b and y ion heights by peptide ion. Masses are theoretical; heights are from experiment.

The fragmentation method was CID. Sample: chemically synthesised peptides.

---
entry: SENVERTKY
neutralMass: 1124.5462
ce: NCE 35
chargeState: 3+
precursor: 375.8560
mz: [182.08,217.08,348.69,358.17,398.22,455.24,472.74,519.76,696.37]
i: [2,13,4,2,7,100,1,7,1]
assignment: ["y1","b2","y5++","b6++","y6++","y7++","b8++","y8++","y5"]

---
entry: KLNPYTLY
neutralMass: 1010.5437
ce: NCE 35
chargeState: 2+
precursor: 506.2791
mz: [182.08,227.14,242.19,295.17,356.23,359.20,396.21,415.74,453.28,559.28,616.35,656.33,717.39,770.37,830.48]
i: [39,2,3,15,27,12,4,6,2,2,9,34,19,5,100]
assignment: ["y1","b4++","b2","y2","b3","b6++","y3","b7++","b4","y4","b5","y5","b6","y6","b7"]

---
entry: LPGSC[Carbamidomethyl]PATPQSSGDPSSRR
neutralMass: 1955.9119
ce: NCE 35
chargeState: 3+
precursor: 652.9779
mz: [301.67,515.23,587.28,602.34,637.81,673.33,721.85,801.87,845.38,873.89,922.42,1355.59]
i: [69,8,10,15,5,5,100,33,21,92,18,15]
assignment: ["y5++","b5","y11++","y5","y12++","y13++","y14++","y15++","y16++","y17++","y18++","b14"]

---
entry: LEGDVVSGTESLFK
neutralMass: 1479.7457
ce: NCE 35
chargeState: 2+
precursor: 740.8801
mz: [243.13,294.18,300.16,407.27,415.18,484.26,494.30,514.25,613.32,619.82,623.34,684.34,700.35,724.39,757.37,781.41,858.42,868.44,967.51,987.46,1066.58,1074.49,1181.60,1187.58,1238.63,1334.65]
i: [6,4,2,1,10,3,7,21,26,2,6,4,9,7,1,36,2,100,88,4,20,2,4,3,35,4]
assignment: ["b2","y2","b3","y3","b4","y9++","y4","b5","b6","y12++","y5","y13++","b7","y6","b8","y7","b9","y8","y9","b10","y10","b11","y11","b12","y12","b13"]

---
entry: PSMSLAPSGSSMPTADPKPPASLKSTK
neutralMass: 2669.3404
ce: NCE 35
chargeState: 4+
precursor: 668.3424
mz: [385.24,403.16,416.25,464.78,513.29,516.25,528.82,556.97,576.37,577.35,585.98,587.29,614.99,634.86,684.34,695.36,719.04,720.91,756.73,769.43,771.37,779.39,785.75,828.39,829.43,831.49,834.95,842.09,858.44,871.91,878.47,915.42,921.99,928.55,950.50,994.01,1002.46,1004.48,1042.54,1133.50,1134.60,1153.69]
i: [6,2,1,6,37,7,2,3,1,27,2,24,4,6,2,51,20,6,2,100,5,2,3,3,6,2,11,2,3,2,10,3,3,4,8,5,8,2,3,6,3,2]
assignment: ["y11+++","b4","y8++","y9++","y15+++","b5","y10++","y16+++","y5","y11++","y17+++","b6","y18+++","y12++","b7","y21+++","y22+++","y14++","y23+++","y15++","b8","b24+++","y24+++","b9","y25+++","y8","y16++","b26+++","y26+++","b18++","y17++","b10","y18++","y9","y19++","y20++","b11","b21++","y21++","b12","y23++","y11"]

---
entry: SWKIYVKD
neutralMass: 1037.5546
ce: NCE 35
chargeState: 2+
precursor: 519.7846
mz: [262.14,274.12,339.68,361.21,383.23,389.22,402.21,453.27,476.27,515.30,524.27,637.36,678.36,765.45,777.43,905.52]
i: [27,38,2,12,17,2,9,13,16,4,4,59,21,93,100,3]
assignment: ["y2","b2","b5++","y3","y6++","b6++","b3","b7++","y7++","b4","y4","y5","b5","y6","b6","b7"]

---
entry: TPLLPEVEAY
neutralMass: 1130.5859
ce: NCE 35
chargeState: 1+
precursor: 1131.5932
mz: [425.28,481.23,522.33,651.37,707.32,750.44,820.41,879.48,933.49,950.52,1030.55]
i: [7,3,2,8,100,28,19,34,4,54,2]
assignment: ["b4","y4","b5","b6","y6","b7","y7","b8","y8","b9","y9"]